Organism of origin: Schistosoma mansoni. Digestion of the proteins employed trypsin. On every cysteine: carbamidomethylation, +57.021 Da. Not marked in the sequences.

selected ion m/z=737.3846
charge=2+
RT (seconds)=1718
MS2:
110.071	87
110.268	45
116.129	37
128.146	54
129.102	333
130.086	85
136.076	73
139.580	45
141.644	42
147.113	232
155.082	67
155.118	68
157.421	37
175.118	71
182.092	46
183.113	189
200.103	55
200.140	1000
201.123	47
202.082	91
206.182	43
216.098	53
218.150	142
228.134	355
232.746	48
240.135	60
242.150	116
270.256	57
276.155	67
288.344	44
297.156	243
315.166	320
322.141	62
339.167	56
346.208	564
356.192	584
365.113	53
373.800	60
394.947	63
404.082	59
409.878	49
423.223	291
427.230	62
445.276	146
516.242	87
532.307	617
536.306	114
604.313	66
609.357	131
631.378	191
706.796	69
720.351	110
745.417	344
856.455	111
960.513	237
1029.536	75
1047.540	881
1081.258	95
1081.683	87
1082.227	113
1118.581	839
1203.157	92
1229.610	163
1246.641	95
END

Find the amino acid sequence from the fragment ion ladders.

With a charge of 2+, the precursor at m/z 737.3846 amounts to 1472.755 Da as a neutral molecule.

The y-ion series, read from the C-terminus, with a start of 19.018 (water plus a proton):
y1 147.113: +128.095 = K
y2 218.150: +71.037 = A
y? 346.208: +128.058 = a gap, perhaps Q, or A + G
y? 445.276: +99.068 = V
y? 532.307: +87.031 = S
y? 631.378: +99.071 = V
y? 745.417: +114.039 = N
y? 960.513: +215.096 = a gap, perhaps N + T, or Q + S
y? 1047.540: +87.027 = S
y? 1118.581: +71.041 = A
y? 1246.641: +128.060 = Q
From the last y ion up to MH+: 227.12 = a gap, perhaps A + R, or L/I + N, or Q + V

Reading the b ions from the N-terminus, with a proton (1.007) as the start:
b2 228.134: +227.127 = a gap, perhaps A + R, or L/I + N, or Q + V
b3 356.192: +128.058 = Q
b4 427.230: +71.038 = A

That gives (227.127 Da)QAS(215.096 Da)NVSV(128.058 Da)AK; these steps do not settle the rest.

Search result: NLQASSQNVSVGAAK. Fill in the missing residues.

Gap 227.127 -> NL (227.127)
Gap 215.096 -> SQ (215.091)
Gap 128.058 -> GA (128.059)
Its calculated mass is 1472.758 Da, and the precursor gives 1472.755.

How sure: 99%
Assignments:
m/z 129.102: y1-H2O
m/z 130.086: y1-NH3
m/z 147.113: y1
m/z 200.103: internal-QA
m/z 200.140: a2
m/z 201.123: y2-NH3
m/z 216.098: internal-SQ
m/z 218.150: y2
m/z 228.134: b2
m/z 242.150: internal-LQ
m/z 315.166: internal-SVGA
m/z 339.167: b3-NH3
m/z 346.208: y4
m/z 356.192: b3
m/z 427.230: b4
m/z 445.276: y5
m/z 532.307: y6
m/z 631.378: y7
m/z 745.417: y8
m/z 856.455: y9-NH3
m/z 960.513: y10
m/z 1029.536: y11-H2O
m/z 1047.540: y11
m/z 1118.581: y12
m/z 1229.610: y13-NH3
m/z 1246.641: y13